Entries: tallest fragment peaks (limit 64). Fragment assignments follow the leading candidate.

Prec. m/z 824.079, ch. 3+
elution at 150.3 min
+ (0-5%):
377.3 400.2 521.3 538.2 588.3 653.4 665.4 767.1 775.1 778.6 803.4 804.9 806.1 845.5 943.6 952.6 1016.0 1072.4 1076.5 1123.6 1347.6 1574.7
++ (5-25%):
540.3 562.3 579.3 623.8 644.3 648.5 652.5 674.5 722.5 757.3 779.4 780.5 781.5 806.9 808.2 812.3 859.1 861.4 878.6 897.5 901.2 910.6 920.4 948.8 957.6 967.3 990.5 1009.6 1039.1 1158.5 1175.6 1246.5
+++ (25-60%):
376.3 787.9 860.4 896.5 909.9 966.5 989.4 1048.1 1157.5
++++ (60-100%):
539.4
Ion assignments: 376.3 -> y1, 539.4 -> y2, 652.5 -> y3, 781.5 -> y4, 896.5 -> y5, 1009.6 -> y6, 1123.6 -> y7, 648.5 -> y9 2+, 806.1 -> y12 2+, 377.3 -> b1, 562.3 -> b3, 860.4 -> b5, 989.4 -> b6, 1076.5 -> b7, 1175.6 -> b8, 588.3 -> b8 2+, 1246.5 -> b9, 623.8 -> b9 2+, 1347.6 -> b10, 674.5 -> b10 2+, 1574.7 -> b12, 787.9 -> b12 2+, 845.5 -> b13 2+, 909.9 -> b14 2+, 966.5 -> b15 2+, 521.3 -> y2-H2O, 878.6 -> y5-H2O, 1157.5 -> b8-H2O, 579.3 -> b8-H2O 2+, 665.4 -> b10-H2O 2+, 722.5 -> b11-H2O 2+, 901.2 -> b14-H2O 2+, 957.6 -> b15-H2O 2+, 540.3 -> y2 13C, 653.4 -> y3 13C, 861.4 -> b5 13C, 897.5 -> y5 13C, 1158.5 -> b8-H2O 13C
Proposed sequence: [TMT6plex]-FNAC[Trioxidation]FESVATNIDEIYK[TMT6plex]
Chance of being right: 75%
Measured neutral mass: 2469.215 Da

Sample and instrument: Sampled organism(s): Homo sapiens. The enzyme used for digestion was trypsin. Spectra were acquired by CID fragmentation; the instrument was Orbitrap Fusion Lumos. MS2 resolution: low (0.5 m/z tolerance).